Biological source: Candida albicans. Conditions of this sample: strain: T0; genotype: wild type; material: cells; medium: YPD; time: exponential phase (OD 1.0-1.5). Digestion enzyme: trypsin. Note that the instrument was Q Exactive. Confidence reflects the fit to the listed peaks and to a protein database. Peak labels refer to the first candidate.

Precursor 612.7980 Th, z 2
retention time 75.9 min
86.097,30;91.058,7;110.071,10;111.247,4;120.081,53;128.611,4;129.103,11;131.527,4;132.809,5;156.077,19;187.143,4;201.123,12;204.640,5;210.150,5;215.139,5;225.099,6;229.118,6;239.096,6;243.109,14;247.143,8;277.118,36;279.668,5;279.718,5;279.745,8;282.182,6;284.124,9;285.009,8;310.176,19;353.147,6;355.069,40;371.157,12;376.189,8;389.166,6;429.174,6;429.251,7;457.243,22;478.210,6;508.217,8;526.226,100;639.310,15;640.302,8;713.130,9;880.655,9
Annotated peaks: 86.097 [imm L/I], 110.071 [imm H], 120.081 [imm F], 156.077 [y1], 225.099 [y2-H2O], 243.109 [y2], 247.143 [int VF], 277.118 [int FE], 282.182 [a3], 284.124 [int PGE], 310.176 [b3], 371.157 [int PGES], 376.189 [int VFE], 429.174 [y4], 429.251 [a4], 457.243 [b4], 508.217 [y5-H2O], 526.226 [y5], 639.310 [y6]
ID: [Gln->pyro-Glu]-QVVFEIPGESH
Confidence in the match: 0.99
Mods: cyclisation to pyroglutamate on the N-terminus
Monoisotopic mass: 1223.5823 Da
Precursor error: -0.7 ppm
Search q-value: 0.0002
Organism: Candida albicans
Precursor neutral mass: 1223.581 Da